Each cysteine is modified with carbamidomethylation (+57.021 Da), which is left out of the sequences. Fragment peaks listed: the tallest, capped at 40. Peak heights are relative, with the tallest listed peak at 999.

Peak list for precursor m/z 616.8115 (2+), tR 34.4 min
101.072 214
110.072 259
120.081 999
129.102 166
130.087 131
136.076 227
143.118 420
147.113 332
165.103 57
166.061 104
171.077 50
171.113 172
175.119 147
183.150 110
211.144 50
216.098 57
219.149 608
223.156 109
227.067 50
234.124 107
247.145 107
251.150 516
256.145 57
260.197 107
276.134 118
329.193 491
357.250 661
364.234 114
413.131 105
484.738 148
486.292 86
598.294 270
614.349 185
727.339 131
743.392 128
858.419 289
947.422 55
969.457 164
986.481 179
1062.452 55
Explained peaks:
* 147.113 = y1 +K
* 260.197 = y2 +L
* 357.250 = y3 +P
* 486.292 = y4 +E
* 614.349 = y6 +GA
* 743.392 = y7 +E
* 858.419 = y8 +D
* 986.481 = y9 +Q
* 247.145 = b2 +VF
* 129.102 = y1-H2O
* 130.087 = y1-NH3
* 969.457 = y9-NH3
* 484.738 = y9-H2O++
* 219.149 = a2
* 183.150 = internal PL-CO
* 211.144 = internal PL
* 276.134 = internal FQ
* 101.072 = imm Q
* 120.081 = imm F
Rank 1: VFQDEGAEPLK
Probability correct: 0.99
Molecular formula: C55H85N13O19 | Calculated mass: 1231.6085 Da | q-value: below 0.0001 | Peptide ends: one end was not made by the enzyme | Order not fixed by the main ion series: V1-F2, G6-A7

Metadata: Taxon: Homo sapiens. Recorded for this sample: material: brain microvessels; extract: tryptic peptides (FASP). Enzymatic digestion was performed using trypsin. Note that the data were acquired on Q Exactive HF with HCD fragmentation.